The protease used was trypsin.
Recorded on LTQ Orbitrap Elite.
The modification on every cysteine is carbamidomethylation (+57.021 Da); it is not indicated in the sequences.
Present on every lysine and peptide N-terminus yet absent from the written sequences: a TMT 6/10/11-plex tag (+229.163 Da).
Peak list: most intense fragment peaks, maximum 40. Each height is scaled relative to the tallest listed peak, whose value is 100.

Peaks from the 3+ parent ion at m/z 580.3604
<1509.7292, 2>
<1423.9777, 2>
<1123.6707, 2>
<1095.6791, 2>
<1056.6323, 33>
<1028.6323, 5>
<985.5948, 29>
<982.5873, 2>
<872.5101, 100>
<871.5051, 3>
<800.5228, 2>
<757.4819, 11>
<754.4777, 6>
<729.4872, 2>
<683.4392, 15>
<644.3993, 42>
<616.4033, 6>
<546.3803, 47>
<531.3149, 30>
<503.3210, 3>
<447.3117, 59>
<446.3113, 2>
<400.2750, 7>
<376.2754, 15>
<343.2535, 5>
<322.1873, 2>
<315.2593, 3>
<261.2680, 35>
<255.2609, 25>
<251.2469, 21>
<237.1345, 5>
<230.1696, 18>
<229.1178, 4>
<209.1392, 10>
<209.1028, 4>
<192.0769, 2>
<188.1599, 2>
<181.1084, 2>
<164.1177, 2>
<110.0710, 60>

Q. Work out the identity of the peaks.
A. 376.2754 y1; 447.3117 y2; 546.3803 y3; 683.4392 y4; 754.4777 y5; 982.5873 y7; 1095.6791 y8; 343.2535 b1; 400.2750 b2; 531.3149 b3; 644.3993 b4; 757.4819 b5; 872.5101 b6; 985.5948 b7; 1056.6323 b8; 315.2593 a1; 503.3210 a3; 616.4033 a4; 729.4872 a5; 1028.6323 a8; 181.1084 AH-CO internal; 209.1028 AH internal; 209.1392 HV-CO internal; 229.1178 ID internal; 237.1345 HV internal; 322.1873 LAH internal; 110.0710 immonium H; 230.1696 whole tag

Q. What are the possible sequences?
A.
#1 LGMIIDLAHVAK, probability 99%